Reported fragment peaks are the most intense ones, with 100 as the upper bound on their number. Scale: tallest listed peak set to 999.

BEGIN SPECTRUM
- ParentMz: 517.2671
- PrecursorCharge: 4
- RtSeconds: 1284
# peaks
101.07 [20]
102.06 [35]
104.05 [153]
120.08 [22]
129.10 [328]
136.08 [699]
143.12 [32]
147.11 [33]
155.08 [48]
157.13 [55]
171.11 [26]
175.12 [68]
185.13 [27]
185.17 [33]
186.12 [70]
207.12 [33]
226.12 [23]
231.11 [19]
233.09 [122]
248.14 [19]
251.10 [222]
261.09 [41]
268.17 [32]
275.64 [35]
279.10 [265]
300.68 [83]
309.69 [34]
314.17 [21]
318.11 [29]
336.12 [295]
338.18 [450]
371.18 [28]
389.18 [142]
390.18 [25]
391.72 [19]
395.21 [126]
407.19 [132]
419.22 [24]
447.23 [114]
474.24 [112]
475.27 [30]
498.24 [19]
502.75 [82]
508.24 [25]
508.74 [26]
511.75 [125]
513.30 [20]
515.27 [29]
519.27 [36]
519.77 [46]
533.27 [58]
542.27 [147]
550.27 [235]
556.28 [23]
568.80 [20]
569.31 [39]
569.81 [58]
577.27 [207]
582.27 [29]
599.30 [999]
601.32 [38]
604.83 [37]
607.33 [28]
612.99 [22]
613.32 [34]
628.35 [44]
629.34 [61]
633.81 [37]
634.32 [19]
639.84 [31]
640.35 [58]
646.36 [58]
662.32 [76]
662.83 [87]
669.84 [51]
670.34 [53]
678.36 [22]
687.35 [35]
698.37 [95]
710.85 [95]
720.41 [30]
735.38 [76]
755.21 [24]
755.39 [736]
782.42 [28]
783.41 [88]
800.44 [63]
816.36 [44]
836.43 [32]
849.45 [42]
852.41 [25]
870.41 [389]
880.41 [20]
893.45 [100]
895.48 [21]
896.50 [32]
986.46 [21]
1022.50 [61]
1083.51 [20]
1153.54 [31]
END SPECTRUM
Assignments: immonium Y at 136.08, y2 at 338.18, y4 at 550.27, y10^2 at 577.27, immonium M at 104.05, y9^2 at 511.75, y8^2 at 447.23, y13^3 at 474.24, y8 at 893.45, y13^2 at 710.85, b7-17 at 783.41, y12^2 13C at 662.83, y9-18^2 at 502.75, y12^2 at 662.32, y6 at 735.38, y1 at 175.12, b7 at 800.44, y9 at 1022.50, b5-17 at 629.34, b5 at 646.36, b4 at 533.27, b5-18 at 628.35, y11^2 at 633.81, immonium E at 102.06, y4^2 at 275.64, internal-IPG at 268.17, y7 at 836.43, b8-17 at 896.50, y10 at 1153.54, internal-MEG at 318.11, b4-18 at 515.27, b7-18 at 782.42, y5 at 678.36, immonium F at 120.08, a1 at 101.07, a2 at 248.14, b7-18^2 at 391.72
Best match: QFKEIPGIMEGTGKPDYR (prob. 99%)
PTMs: none
Formula: C92H144N24O28S
Precursor error: +4.4 ppm
Matched intensity: 38%
Protein match: Putative K(+)-stimulated pyrophosphate-energized sodium pump (hppA, A0A8S0VVN1)
Residues: 531-548
Neutral mass: 2065.039 Da
Probable second peptide in the scan: YDGVGFGYR (2+, m/z 517.24): b2 at 279.10, b3 at 336.12, y3 at 395.21, y5 at 599.30, y6 at 698.37, y7 at 755.39, y8 at 870.41

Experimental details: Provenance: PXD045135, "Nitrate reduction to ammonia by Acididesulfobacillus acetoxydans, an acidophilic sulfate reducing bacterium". The sample comes from Acididesulfobacillus acetoxydans. Conditions of this sample: strain: DSM 29876; material: cells; medium: anoxic basal medium with glycerol and yeast extract; time: mid-exponential phase; treatment: nitrate as electron acceptor (20 mM nitrate). Proteolysis: trypsin. Fragmentation: HCD; instrument: Orbitrap Exploris 480.